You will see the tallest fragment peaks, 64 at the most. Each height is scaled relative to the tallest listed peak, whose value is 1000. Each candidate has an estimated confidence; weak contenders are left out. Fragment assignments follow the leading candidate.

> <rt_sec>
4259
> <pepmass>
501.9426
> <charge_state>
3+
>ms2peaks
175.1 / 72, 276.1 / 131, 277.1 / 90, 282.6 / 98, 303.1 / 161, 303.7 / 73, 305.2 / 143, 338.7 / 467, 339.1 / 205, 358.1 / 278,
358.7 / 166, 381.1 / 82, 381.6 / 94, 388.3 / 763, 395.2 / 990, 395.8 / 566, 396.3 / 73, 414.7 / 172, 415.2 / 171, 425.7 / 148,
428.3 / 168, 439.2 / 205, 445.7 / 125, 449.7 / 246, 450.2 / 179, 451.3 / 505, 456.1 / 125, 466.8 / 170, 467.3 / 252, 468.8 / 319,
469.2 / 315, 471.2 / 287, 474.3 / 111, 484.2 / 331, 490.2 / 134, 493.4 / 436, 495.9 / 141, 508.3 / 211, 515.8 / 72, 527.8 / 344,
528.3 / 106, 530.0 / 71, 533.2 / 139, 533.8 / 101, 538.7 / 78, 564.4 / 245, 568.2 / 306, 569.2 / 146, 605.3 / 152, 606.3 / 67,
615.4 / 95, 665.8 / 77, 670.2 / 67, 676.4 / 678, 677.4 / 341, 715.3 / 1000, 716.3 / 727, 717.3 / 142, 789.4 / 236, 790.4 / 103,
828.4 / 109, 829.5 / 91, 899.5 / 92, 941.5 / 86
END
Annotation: 175.1 y1, 276.1 y2, 439.2 y3, 568.2 y4, 715.3 y5, 358.1 y5++, 828.4 y6, 414.7 y6++, 899.5 y7, 450.2 y7++, 605.3 b3, 676.4 b4, 789.4 b5, 395.2 b5++, 468.8 b6++, 533.2 b7++, 665.8 b9++, 495.9 precursor-H2O+++, 569.2 y4 13C, 606.3 b3 13C, 677.4 b4 13C, 790.4 b5 13C
Leading candidate: (tmtpro)-TAQAIFEYTR (0.99)
Elemental formula: C62[13C]7H107N15[15N]2O20
Calculated mass: 1502.8054 Da
Intensity explained: 40%
Bond coverage: 7 of 9
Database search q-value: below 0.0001
Observed mass: 1502.806 Da
Residues the ladder does not order: T1-Q3

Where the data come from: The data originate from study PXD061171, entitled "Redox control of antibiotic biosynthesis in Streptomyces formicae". The sample derives from Streptomyces formicae. Recorded for this sample: material: whole-cell biomass; medium: SFM agar; time: 5 days growth. Enzymatic digestion was performed using trypsin. Acquired on Orbitrap Eclipse with CID. Expect fragment mass errors of up to 0.5 m/z.